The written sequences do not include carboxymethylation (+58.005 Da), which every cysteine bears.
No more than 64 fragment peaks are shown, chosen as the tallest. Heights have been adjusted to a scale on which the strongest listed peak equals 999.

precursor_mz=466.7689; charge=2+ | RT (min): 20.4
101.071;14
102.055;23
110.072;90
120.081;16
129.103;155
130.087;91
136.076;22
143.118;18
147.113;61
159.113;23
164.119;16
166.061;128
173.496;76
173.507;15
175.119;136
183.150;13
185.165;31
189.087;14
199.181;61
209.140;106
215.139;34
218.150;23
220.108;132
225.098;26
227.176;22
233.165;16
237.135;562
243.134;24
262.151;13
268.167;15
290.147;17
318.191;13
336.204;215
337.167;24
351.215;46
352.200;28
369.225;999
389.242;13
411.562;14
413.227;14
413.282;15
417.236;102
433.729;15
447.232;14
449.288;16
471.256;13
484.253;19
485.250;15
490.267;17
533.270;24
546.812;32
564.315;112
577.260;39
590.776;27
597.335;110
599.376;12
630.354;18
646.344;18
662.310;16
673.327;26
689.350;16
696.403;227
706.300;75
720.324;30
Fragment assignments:
mz,ion
175.119,y1
369.225,y3
484.253,y4
597.335,y5
696.403,y6
417.236,y7^2+
237.135,b2
336.204,b3
449.288,b4
564.315,b5
351.215,y3-18
352.200,y3-17
318.191,b3-18
209.140,a2
110.072,imm(H)
Ranked matches:
1. VHVIDPPR 99%
PTMs: none; Monoisotopic mass: 931.5240 Da; Backbone bonds with an ion: 6 of 7; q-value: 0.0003; Neutral mass: 931.523 Da; Stretches of unproven order: none

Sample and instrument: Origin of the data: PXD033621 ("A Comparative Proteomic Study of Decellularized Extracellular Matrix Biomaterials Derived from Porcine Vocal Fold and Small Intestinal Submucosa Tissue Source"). Material from Sus scrofa was analysed. Sample details: material: vocal fold; treatment: native (not decellularized). Cleavage enzyme: trypsin. Source instrument: Orbitrap Fusion.